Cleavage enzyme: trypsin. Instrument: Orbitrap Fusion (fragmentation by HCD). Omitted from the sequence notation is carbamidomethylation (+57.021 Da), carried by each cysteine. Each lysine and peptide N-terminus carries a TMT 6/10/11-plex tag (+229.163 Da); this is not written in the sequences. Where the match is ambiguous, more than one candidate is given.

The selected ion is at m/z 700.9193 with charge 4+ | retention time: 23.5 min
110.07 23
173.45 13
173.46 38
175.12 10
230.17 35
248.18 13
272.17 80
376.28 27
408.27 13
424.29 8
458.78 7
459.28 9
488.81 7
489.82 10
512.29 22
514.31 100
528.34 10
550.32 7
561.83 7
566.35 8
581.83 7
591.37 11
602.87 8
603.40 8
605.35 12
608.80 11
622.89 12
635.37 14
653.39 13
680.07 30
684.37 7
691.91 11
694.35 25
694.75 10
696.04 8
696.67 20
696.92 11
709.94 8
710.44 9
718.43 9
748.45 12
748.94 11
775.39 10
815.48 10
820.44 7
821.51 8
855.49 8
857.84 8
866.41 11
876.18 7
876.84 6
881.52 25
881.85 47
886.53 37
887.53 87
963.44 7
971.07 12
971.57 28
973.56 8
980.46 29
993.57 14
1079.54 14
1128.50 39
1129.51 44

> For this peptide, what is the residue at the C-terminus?
Lysine, symbol K.

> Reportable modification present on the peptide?
Reportable modification: yes; deamidation on N5.

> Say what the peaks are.
376.28 (y1 +K); 424.29 (y3++ +NK); 488.81 (y4++ +E); 653.39 (y7++ +VTE); 709.94 (y8++ +L); 887.53 (y12++); 993.57 (y14++ +PN[Deamidated]); 408.27 (b3++ +DLK); 514.31 (b5++ +PN[Deamidated]); 635.37 (b8++ +GAN); 691.91 (b9++ +I); 748.45 (b10++ +L); 696.67 (parent-NH3++++); 230.17 (intact tag); 696.92 (parent-NH3++++ M+1); 710.44 (y8++ M+1)

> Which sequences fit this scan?
DLKPN[Deamidated]GANILVTEENKK, very strong, 98%

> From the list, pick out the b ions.
b3, b5, b8, b9 and b10.

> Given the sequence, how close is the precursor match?
The error is -1.3 ppm, given a calculated m/z of 700.9202.